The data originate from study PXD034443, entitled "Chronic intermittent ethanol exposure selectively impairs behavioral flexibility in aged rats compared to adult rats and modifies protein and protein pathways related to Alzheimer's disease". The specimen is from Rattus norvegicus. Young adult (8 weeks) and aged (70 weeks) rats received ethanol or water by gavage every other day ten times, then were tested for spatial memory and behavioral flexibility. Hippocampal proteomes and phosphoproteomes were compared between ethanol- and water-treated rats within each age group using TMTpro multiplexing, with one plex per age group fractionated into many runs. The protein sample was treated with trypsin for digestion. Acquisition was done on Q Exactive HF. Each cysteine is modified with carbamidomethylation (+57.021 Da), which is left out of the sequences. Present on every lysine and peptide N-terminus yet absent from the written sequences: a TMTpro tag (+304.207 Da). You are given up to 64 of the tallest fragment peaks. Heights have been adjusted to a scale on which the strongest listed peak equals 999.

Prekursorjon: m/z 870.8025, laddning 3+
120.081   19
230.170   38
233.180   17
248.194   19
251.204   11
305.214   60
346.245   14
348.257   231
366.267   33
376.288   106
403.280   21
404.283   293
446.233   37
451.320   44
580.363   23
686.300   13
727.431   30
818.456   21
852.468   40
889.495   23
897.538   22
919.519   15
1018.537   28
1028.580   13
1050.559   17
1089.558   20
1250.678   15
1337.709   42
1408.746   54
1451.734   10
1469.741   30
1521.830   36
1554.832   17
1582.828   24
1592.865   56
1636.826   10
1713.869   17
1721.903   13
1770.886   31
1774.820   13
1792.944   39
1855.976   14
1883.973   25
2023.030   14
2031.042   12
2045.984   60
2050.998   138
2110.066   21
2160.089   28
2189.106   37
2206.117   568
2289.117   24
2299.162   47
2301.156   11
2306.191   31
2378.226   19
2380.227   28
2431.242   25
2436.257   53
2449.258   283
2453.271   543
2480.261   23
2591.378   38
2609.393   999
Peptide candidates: none found
Precursor neutral mass: 2609.386 Da